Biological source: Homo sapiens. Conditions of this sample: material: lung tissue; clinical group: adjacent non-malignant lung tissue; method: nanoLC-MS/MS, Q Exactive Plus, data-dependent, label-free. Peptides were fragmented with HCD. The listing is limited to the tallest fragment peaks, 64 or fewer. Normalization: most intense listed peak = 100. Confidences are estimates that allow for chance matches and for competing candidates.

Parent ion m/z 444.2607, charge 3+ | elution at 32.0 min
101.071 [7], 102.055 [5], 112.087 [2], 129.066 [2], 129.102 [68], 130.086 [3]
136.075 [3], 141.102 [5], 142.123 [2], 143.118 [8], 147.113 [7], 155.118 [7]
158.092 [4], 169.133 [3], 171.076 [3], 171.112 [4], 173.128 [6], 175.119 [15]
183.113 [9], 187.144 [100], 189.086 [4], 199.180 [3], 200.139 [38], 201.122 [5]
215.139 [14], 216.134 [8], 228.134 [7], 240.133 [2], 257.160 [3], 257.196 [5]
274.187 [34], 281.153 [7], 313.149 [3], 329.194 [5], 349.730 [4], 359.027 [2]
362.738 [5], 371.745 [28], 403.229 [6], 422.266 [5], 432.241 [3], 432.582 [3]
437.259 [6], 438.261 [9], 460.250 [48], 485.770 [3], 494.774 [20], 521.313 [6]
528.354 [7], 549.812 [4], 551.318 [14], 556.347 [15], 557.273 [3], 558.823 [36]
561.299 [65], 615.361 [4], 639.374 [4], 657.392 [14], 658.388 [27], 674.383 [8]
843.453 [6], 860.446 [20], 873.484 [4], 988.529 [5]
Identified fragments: imm. E (102.055), imm. R-NH3 (112.087), y1-NH3 (158.092), y1 (175.119), a2 (187.144), b2 (215.139), y2-NH3 (257.160), internal KK (257.196), y2 (274.187), y5^2 (281.153), y3 (403.229), p-H2O^3 (438.261), y4 (460.250), y9-H2O^2 (485.770), y9^2 (494.774), b5 (528.354), y10-H2O^2 (549.812), y10^2 (558.823), y5 (561.299), y11^2 (615.361), b6 (657.392), y6 (674.383), y8 (860.446)
Best hit: TIKKGEITGEVR
Match confidence: firm, 99%
Next best: none close
Modifications: none
Formula: C57H103N17O19
Monoisotopic mass: 1329.7616 Da
Precursor mass error: -1.0 ppm
Explained intensity: 55%
Bonds covered: 11 of 11
Protein match: Filamin-A (FLNA, P21333)
Position in protein: 1798-1809
Organism: Homo sapiens
Neutral mass: 1329.760 Da